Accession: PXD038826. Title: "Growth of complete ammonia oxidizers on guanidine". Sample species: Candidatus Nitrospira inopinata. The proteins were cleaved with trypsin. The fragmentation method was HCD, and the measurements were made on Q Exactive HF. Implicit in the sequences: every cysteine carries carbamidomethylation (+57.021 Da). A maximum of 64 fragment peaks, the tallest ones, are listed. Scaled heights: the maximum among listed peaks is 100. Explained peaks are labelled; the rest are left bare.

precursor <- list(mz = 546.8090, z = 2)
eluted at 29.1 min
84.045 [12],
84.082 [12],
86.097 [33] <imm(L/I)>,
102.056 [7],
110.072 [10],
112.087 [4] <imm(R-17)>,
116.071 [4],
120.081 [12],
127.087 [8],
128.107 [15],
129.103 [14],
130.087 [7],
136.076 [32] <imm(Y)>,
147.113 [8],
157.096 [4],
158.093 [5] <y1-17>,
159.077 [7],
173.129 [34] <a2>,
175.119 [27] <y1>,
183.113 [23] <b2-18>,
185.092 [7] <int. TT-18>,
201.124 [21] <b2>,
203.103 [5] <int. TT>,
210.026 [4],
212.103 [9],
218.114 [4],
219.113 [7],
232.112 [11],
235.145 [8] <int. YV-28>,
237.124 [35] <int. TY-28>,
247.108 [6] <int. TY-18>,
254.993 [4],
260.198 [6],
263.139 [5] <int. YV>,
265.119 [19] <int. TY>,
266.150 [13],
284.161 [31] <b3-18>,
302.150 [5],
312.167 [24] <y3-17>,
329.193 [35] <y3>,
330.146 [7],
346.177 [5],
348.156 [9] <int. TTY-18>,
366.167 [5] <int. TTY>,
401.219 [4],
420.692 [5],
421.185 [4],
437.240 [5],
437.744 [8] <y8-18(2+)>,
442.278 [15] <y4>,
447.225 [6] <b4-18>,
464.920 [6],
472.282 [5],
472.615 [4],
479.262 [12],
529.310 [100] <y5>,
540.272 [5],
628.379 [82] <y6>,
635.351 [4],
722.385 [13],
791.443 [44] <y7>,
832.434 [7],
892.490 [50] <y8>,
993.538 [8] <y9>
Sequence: VTTYVSLPGR [99%]
Molecular formula: C49H81N13O15 | Calculated mass: 1091.5975 Da | Share of listed intensity explained: 72% | Protein match: Ribonuclease G (rng, A0A0S4KRU8) | Residues: 132-141 | Residues whose order the peaks leave open: P8-G9